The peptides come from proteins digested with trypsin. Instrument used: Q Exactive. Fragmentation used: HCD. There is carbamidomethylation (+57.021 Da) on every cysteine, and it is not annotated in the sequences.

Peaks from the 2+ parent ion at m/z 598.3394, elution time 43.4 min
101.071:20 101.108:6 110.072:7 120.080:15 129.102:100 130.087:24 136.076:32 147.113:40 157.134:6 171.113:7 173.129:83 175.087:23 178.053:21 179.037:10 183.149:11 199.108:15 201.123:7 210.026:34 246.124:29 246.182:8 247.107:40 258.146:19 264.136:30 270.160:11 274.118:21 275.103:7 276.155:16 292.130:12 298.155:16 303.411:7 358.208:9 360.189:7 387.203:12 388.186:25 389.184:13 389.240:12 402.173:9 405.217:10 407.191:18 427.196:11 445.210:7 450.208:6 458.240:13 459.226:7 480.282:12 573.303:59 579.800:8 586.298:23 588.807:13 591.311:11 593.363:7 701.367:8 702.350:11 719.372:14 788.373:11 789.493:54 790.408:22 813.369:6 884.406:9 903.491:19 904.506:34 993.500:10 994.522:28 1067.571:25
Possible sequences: {"KYDPVLSFVK": "99%"}
Monoisotopic mass: 1194.6649 Da | Precursor error: -0.5 ppm | Matched intensity: 34% | Backbone bonds with an ion: 7 of 9 | Order not shown by the fragments: P4-V5, S7-F8
Labelled peaks:
101.108,a1
120.080,imm. F
129.102,y1-H2O
130.087,y1-NH3
136.076,imm. Y
147.113,y1
246.182,y2
389.184,b3-H2O
407.191,b3
480.282,y4
586.298,b5-NH3
593.363,y5
789.493,y7
904.506,y8
1067.571,y9